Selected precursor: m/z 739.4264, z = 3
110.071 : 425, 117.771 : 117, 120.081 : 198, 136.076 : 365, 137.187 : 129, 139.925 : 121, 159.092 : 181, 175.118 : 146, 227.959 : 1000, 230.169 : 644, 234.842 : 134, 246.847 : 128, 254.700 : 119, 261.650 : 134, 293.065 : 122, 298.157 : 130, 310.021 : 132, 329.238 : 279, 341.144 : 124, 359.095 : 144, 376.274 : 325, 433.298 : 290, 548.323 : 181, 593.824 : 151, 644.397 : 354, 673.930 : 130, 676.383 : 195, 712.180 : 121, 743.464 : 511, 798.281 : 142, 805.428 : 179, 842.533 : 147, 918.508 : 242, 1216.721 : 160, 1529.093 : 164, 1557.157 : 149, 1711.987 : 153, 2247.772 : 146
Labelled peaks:
376.274  y1
433.298  y2
548.323  y3
676.383  y4
805.428  y5
918.508  y6
329.238  b1
644.397  b4
743.464  b5
842.533  b6
120.081  F immonium
230.169  whole tag
Top hit: [TMT6plex]-VPFAVVGANTIIEQDGK[TMT6plex]
Estimated confidence: secure, 99%
Mods: a TMT 6/10/11-plex tag on the N-terminus and a TMT 6/10/11-plex tag on K17
Monoisotopic mass: 2215.2618 Da
Error: -2.0 ppm
Matched intensity: 42%
Backbone bonds with an ion: 10 of 16
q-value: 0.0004
Protein: Protein peanut (pnut, P40797)
Species: Drosophila melanogaster

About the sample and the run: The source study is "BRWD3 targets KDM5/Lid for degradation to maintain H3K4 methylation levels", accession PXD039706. Sample from Drosophila melanogaster. Conditions of this sample: material: embryos; time: 18-24 h after egg laying; extract: anti-HA immunoprecipitation; mixed conditions: BRWD3-HA IP and Oregon-R control IP, 3 replicates each. Proteins were proteolysed with trypsin. MS instrument: Orbitrap Fusion | fragmentation: HCD.